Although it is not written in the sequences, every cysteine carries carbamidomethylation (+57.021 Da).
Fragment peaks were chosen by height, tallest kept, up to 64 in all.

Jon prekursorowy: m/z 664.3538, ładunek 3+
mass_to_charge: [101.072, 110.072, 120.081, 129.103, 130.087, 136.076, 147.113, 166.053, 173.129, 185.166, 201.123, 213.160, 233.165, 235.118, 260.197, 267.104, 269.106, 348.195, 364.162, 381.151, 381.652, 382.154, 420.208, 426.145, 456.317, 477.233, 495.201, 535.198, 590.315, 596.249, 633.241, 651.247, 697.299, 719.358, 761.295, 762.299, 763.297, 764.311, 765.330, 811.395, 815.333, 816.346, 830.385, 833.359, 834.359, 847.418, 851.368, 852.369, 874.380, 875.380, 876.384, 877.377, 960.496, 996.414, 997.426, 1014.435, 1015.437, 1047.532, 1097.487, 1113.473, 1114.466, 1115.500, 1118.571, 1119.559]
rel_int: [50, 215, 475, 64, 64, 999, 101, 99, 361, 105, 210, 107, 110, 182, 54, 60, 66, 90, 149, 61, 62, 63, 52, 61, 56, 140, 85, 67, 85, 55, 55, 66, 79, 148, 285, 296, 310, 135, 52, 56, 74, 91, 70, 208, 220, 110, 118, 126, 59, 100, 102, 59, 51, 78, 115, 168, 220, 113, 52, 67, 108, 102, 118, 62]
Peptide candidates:
#1 SIFIAQNVASLQELGGSEK | firm
Bonds covered: 11 of 18; From protein: Ubiquitin protein ligase E3 component n-recognin 4 (UBR4, A0A8V0ZKZ2); Residues: 220-238; Observed mass: 1990.040 Da
Interpreted peaks: 147.113 [y1], 420.208 [y4], 477.233 [y5], 590.315 [y6], 719.358 [y7], 847.418 [y8], 960.496 [y9], 1047.532 [y10], 1118.571 [y11], 201.123 [b2], 348.195 [b3], 129.103 [y1-H2O], 130.087 [y1-NH3], 830.385 [y8-NH3], 173.129 [a2], 101.072 [Imm-Q], 120.081 [Imm-F]
Further peaks fit a co-eluting peptide: HPWDDISYVLPEHMTM(+15.99) (3+), giving 166.053 [y1], 235.118 [b2], 535.198 [y4], 761.295 [y6], 851.368 [b7], 874.380 [y7], 1014.435 [b8]

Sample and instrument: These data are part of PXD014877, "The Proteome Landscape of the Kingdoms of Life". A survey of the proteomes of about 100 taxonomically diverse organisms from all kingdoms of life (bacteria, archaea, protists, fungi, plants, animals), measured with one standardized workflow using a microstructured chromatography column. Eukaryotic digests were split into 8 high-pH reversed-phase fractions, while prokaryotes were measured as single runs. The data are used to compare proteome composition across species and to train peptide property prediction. Recorded for this sample: organism: Gallus gallus; fraction: high-pH fraction 7. Peptides were produced with trypsin as the protease. Acquisition details: instrument Q Exactive, fragmentation HCD.